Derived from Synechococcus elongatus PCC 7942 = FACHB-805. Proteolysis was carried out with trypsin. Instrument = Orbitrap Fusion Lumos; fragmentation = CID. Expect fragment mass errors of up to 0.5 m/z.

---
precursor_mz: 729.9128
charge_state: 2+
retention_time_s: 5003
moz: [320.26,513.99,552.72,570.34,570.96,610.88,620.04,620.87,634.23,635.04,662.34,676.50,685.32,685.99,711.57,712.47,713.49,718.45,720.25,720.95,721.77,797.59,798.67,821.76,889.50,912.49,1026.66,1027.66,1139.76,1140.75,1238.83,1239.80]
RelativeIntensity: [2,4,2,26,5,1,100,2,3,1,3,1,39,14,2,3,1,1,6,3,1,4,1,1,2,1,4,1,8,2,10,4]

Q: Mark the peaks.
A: y3 +VMA (320.26); y7 (662.34); b3 +[TMT6plex]-QVI (570.34); b5 +NI (797.59); b8 +DGG (1026.66); b9 +L (1139.76); b10 +V (1238.83); parent-H2O++ (720.95); b5 13C (798.67); b8 13C (1027.66); b9 13C (1140.75); b10 13C (1239.80)

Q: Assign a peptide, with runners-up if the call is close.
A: [TMT6plex]-QVINIDGGLVMA
Conf.: confident

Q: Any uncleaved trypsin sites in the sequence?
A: No.

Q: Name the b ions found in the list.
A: b3, b5, b8, b9 and b10.

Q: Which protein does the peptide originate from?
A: 3-oxoacyl-[acyl-carrier-protein] reductase (Synpcc7942_0684, Q31QF3), residues 238 to 249.

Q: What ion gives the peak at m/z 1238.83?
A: The ion at m/z 1238.83 is b10, corresponding to the first 10 residues (QVINIDGGLV), charge 1+.